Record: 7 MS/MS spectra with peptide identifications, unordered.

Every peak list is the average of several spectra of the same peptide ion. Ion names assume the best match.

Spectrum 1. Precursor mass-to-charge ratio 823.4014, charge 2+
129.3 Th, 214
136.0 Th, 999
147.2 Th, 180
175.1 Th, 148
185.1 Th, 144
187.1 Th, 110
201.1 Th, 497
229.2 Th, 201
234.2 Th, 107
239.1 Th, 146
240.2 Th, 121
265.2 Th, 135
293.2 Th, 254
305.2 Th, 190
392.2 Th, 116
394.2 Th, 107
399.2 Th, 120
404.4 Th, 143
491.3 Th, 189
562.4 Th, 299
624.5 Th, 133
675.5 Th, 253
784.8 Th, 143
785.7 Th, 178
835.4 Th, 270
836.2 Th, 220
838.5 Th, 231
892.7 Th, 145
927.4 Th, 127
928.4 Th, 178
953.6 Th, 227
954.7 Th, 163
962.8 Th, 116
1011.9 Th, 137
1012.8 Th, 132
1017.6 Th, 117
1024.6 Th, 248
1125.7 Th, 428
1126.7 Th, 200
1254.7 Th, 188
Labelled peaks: y(1) 147.2; y(2) 234.2; y(3) 305.2; y(4) 404.4; y(5) 491.3; y(6) 562.4; y(7) 675.5; y(8) 838.5; y(9) 953.6; y(10) 1024.6; y(11) 1125.7; y(12) 1254.7; b(2) 229.2; b(3) 392.2; a(2) 201.1; immonium Y 136.0; y(9) isotope 954.7; y(11) isotope 1126.7
Rank 1: DLYETADYIASVASK, confident
Matched intensity: 59%

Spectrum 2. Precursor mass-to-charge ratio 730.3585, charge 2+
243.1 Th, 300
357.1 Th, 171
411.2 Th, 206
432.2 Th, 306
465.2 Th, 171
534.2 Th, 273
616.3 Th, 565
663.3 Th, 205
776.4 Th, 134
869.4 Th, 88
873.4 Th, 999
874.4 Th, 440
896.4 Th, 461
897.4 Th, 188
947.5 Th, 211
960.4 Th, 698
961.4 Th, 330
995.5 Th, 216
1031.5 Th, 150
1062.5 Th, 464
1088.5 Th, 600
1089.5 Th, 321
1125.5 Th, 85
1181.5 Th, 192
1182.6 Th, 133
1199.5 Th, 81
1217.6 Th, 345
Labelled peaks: y(4) 534.2; y(5) 663.3; y(6) 776.4; y(7) 873.4; y(8) 960.4; y(9) 1031.5; y(10) 1088.5; y(11) 1217.6; b(2) 243.1; y(11)-H2O 1199.5; b(4)-H2O 411.2; y(7) isotope 874.4; y(8) isotope 961.4; y(10) isotope 1089.5
Rank 1: ELEGASPLEIMDR, confident
Matched intensity: 61%

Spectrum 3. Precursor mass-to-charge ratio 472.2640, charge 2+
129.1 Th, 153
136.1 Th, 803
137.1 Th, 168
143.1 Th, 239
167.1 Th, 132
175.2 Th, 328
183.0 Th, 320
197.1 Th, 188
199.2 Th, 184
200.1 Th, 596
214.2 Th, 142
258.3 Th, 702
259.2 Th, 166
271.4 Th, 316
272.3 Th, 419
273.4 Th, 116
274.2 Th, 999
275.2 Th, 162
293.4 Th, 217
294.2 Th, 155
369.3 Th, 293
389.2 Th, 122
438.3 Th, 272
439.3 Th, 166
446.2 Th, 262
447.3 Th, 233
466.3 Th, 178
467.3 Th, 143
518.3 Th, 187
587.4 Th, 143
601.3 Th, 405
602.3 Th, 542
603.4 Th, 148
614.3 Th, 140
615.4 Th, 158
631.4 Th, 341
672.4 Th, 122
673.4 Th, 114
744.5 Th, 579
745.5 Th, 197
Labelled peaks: y(1) 175.2; y(2) 274.2; y(3) 389.2; y(4) 518.3; y(5) 631.4; y(6) 744.5; b(2) 200.1; y(5)-NH3 614.3; b(2)-NH3 183.0; y(6) isotope 745.5
Rank 1: AQLIEDVR, confident
Matched intensity: 34%

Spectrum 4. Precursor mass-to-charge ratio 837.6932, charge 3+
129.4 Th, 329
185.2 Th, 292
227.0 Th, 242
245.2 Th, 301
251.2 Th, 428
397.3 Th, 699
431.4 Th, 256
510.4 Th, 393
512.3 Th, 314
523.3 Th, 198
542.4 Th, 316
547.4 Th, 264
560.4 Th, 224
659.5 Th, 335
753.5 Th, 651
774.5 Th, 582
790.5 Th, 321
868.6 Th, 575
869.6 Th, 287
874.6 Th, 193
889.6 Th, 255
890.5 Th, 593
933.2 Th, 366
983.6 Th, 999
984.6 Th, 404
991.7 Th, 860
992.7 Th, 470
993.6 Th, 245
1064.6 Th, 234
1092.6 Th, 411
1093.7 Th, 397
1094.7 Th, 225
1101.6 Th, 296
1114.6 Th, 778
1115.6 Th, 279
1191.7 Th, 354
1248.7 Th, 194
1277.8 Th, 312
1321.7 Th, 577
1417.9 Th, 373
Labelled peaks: y(3) 397.3; y(4) 510.4; y(7) 753.5; y(8) 868.6; y(9) 983.6; y(10) 1114.6; y(11) 1277.8; y(16)^2+ 933.2; y(21)^2+ 1191.7; b(10)^2+ 560.4; y(15)-H2O^2+ 874.6; b(2)-NH3 227.0; b(10)-H2O 1101.6; y(8) isotope 869.6; y(9) isotope 984.6; y(10) isotope 1115.6
Rank 1: ENGSC(cam)VVEDEDYMDDGSVIHLK, fairly confident
Matched intensity: 45%

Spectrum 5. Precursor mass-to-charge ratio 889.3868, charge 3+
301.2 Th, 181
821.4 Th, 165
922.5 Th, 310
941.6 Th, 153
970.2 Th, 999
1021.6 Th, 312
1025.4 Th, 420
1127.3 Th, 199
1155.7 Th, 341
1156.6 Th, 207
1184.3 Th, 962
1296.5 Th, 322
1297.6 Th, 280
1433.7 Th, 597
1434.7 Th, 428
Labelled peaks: y(7) 821.4; y(8) 922.5; y(9) 1021.6; y(11) 1296.5; y(12) 1433.7; y(16)^2+ 941.6; y(17)^2+ 970.2; y(20)^2+ 1127.3; y(21)^2+ 1155.7; y(22)^2+ 1184.3; y(11) isotope 1297.6; y(12) isotope 1434.7
Rank 1: DALGGDAQGAMFVHC(cam)DVTSEEDVSR, fairly confident
Matched intensity: 86%

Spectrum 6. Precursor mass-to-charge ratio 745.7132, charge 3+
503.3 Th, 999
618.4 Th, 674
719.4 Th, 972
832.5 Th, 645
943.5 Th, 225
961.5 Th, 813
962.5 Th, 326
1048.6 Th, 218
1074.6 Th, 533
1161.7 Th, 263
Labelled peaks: y(5) 503.3; y(6) 618.4; y(7) 719.4; y(8) 832.5; y(9) 961.5; y(10) 1074.6; b(9) 1048.6; b(10) 1161.7; y(9)-H2O 943.5; y(9) isotope 962.5
Rank 1: DHDKPVQEVLIELTN(deam)GGVDR, fairly confident
Matched intensity: 100%

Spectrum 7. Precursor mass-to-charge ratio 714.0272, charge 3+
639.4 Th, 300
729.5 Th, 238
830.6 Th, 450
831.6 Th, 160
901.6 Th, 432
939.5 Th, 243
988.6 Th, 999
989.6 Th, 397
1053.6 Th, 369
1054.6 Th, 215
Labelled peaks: y(7) 729.5; y(8) 830.6; y(9) 901.6; y(10) 988.6; b(6) 639.4; b(9) 939.5; b(10) 1053.6; y(8) isotope 831.6; y(10) isotope 989.6; b(10) isotope 1054.6
Rank 1: AHGPYINGENVSATDLSLGPK, fairly confident
Matched intensity: 100%

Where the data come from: Species sampled: Zea mays. Precursor fragmentation: HCD. Fragment masses are of low resolution, good to about 0.5 m/z.